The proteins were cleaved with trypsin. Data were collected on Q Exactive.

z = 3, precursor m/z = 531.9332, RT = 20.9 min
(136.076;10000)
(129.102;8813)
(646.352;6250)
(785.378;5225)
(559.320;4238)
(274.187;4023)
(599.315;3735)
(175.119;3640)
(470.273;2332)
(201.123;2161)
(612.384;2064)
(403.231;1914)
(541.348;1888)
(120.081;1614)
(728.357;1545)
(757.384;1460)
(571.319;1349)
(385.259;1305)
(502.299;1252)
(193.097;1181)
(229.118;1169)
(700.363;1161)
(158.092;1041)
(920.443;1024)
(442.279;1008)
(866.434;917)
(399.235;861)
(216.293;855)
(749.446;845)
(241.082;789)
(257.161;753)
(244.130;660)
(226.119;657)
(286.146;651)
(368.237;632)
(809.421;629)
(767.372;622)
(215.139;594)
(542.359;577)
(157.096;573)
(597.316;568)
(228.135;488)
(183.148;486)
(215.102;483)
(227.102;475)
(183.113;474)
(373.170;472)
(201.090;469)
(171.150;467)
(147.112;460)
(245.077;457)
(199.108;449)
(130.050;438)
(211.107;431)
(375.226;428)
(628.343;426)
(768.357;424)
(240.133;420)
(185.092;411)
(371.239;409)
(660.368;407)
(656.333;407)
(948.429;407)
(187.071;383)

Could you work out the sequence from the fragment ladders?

Precursor: m/z 531.9332; charge: 3+; neutral mass: 1592.778 Da.

y ladder (C-terminus first), start = water + proton (19.018):
y1 175.119: +156.101 = R
y2 274.187: +99.068 = V
y3 403.231: +129.044 = E
y4 502.299: +99.068 = V
y5 559.320: +57.021 = G
y6 646.352: +87.032 = S
y7 809.421: +163.069 = Y
y8 866.434: +57.013 = G
The gap from the last y ion to the whole peptide (MH+) is 727.35, which corresponds to a gap, left open

The b series is read from the N-terminus and starts from a proton (1.007):
b ion 399.235: +398.228 = a gap, left open
b ion 470.273: +71.038 = A
b ion 599.315: +129.042 = E
b ion 728.357: +129.042 = E
b ion 785.378: +57.021 = G

Sequence with mass gaps: (398.228 Da)AEEGYSGVEVR.

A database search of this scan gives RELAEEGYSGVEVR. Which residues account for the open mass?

398.228 Da is REL, whose residues add up to 398.228.
The whole peptide comes to 1592.779 Da, against 1592.778 measured.

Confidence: confident
Ions assigned:
175.119	y1
274.187	y2
403.231	y3
502.299	y4
559.320	y5
646.352	y6
809.421	y7
866.434	y8
399.235	b3
470.273	b4
599.315	b5
728.357	b6
785.378	b7
158.092	y1-NH3
257.161	y2-NH3
628.343	y6-H2O
767.372	b7-H2O
768.357	b7-NH3
371.239	a3
442.279	a4
571.319	a5
700.363	a6
757.384	a7
129.102	GV-CO internal
157.096	GV internal
187.071	EG internal
201.123	VE-CO internal
211.107	VE-H2O internal
226.119	SGV-H2O internal
229.118	VE internal
244.130	SGV internal
373.170	SGVE internal
136.076	immonium Y